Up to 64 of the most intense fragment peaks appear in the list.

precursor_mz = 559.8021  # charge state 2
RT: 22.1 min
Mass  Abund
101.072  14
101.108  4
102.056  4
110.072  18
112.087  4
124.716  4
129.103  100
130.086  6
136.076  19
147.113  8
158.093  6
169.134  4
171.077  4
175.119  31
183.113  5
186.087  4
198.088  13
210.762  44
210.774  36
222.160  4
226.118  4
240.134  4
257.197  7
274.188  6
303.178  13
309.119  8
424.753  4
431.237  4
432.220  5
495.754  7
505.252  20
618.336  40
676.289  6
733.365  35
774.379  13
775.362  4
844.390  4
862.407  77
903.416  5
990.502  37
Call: KKEDISGWR, 0.99
Mods: none
Error: +1.5 ppm
Matched intensity: 44%
Cleavages seen: 6 of 8
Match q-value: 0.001
Fragment matches: 101.108 = a1; 102.056 = imm E; 112.087 = imm R-NH3; 158.093 = y1-NH3; 175.119 = y1; 257.197 = b2; 495.754 = y8++; 505.252 = y4; 618.336 = y5; 733.365 = y6; 844.390 = y7-H2O; 862.407 = y7; 990.502 = y8

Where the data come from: Sampled organism(s): Macrostomum lignano. Sample conditions: strain: DV1; material: tail tissue; extract: deglycosylated. Proteins were subjected to digestion with trypsin. How were the spectra acquired? On Q Exactive, using HCD.